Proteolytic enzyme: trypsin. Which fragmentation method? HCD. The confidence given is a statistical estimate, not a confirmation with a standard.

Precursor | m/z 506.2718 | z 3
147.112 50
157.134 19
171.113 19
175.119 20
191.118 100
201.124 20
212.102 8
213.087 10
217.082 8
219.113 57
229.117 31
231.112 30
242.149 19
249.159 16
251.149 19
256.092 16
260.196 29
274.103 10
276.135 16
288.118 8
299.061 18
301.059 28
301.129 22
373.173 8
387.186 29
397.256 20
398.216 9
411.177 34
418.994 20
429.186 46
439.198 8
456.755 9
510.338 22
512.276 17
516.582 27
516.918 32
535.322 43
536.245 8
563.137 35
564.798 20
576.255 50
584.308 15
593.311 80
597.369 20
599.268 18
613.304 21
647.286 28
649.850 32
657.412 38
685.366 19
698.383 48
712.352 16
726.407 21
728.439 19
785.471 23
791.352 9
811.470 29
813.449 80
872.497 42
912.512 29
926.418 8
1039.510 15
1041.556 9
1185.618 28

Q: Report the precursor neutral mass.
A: Take the m/z, subtract 1.00728, multiply what remains by 3, and you get 1515.794 Da.

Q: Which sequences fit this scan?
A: FAIGSQ(deam)VSEHSIIK [near certain, 99%]

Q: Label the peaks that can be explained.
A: 147.112 = y1 | 191.118 = a2 | 219.113 = b2 | 242.149 = internal-AIG | 256.092 = internal-GSQ(deam)-H2O | 260.196 = y2 | 274.103 = internal-GSQ(deam) | 373.173 = internal-GSQ(deam)V | 387.186 = internal-IGSQ(deam) | 398.216 = y7-H2O++ | 456.755 = y8++ | 512.276 = y9-H2O++ | 564.798 = y10++ | 584.308 = y11-H2O++ | 593.311 = y11++ | 597.369 = y5 | 649.850 = y12++ | 685.366 = y13++ | 726.407 = y6 | 813.449 = y7 | 912.512 = y8 | 1041.556 = y9 | 1185.618 = y11

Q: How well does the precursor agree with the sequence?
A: Calculated m/z 506.2717 implies an error of +0.2 ppm.

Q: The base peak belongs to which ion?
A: m/z 191.118 represents a2, namely the first 2 residues (FA), charge 1+, minus CO.

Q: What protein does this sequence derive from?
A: DNA replication licensing factor MCM5 (MCM5, P33992), residues 683 to 696.

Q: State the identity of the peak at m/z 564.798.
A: m/z 564.798: y10++, the last 10 residues (SQVSEHSIIK), charge 2+.